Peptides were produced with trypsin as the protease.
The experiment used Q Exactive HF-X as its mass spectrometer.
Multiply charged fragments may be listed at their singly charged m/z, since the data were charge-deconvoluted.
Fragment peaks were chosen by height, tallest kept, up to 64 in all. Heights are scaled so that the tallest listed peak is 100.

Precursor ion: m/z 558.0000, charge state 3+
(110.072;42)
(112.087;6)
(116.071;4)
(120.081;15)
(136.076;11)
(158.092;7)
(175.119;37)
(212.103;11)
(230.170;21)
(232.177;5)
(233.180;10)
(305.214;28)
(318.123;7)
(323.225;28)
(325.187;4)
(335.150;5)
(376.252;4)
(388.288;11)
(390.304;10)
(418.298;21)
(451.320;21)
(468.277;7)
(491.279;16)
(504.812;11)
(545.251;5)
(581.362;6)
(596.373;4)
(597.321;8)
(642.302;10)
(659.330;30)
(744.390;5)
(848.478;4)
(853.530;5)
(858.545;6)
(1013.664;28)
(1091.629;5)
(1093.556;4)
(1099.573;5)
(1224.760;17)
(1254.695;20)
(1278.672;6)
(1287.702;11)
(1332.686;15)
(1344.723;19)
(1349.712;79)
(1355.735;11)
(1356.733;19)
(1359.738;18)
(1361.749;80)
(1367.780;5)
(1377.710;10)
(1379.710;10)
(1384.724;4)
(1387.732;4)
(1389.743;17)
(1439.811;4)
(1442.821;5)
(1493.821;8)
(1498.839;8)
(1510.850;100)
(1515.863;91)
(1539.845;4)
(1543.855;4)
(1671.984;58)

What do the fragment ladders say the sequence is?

The precursor is at m/z 558.0000, its charge is 3+, and its neutral mass is 1670.978 Da.

From the C-terminus, the y series, with water plus one proton (19.018) as its origin:
y1 175.119: +156.101 = R
y2 335.150: +160.031 = C(+57.02)
y(n) 659.330: +324.180 = a gap (residues unknown)
y(n) 1091.629: +432.299 = K(+304.21)
y(n) 1254.695: +163.066 = Y
From the final y ion to the full peptide (MH+): 417.29 = L/I with the terminal +304.21

Take a proton (1.007) as the start and read the b series from the N-terminus:
b1 418.298: +417.291 = L/I with the terminal +304.21
b2 581.362: +163.064 = Y
b3 1013.664: +432.302 = K(+304.21)
b5 1224.760: +211.096 = a gap (could be N + P, in either order)
Remaining mass between the last b ion and MH+ - H2O: 429.21 = a gap (residues unknown)

Across the two ladders, b 1224.760 to the complement of y 335.150: 113.08 = L/I

Reading, N- to C-terminus: (+304.21)-LYK(+304.21)[211.096 Da]LC(+57.02)R (unresolved stretches are given as masses). Read L as L or I.

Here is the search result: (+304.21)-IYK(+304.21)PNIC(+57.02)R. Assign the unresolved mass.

211.096 Da is PN, whose residues add up to 211.096.
Peptide mass: 1670.979 Da (calculated).

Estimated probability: 99%
Marked peaks: 112.09 imm R-17; 136.08 imm Y; 158.09 y1-17; 175.12 y1; 305.21 tag ion; 318.12 y2-17; 325.19 PNI internal; 335.15 y2; 390.30 a1; 418.30 b1; 545.25 y4-17; 581.36 b2; 642.30 y5-17; 659.33 y5; 1013.66 b3; 1091.63 y6; 1224.76 b5; 1254.70 y7; 1671.98 precursor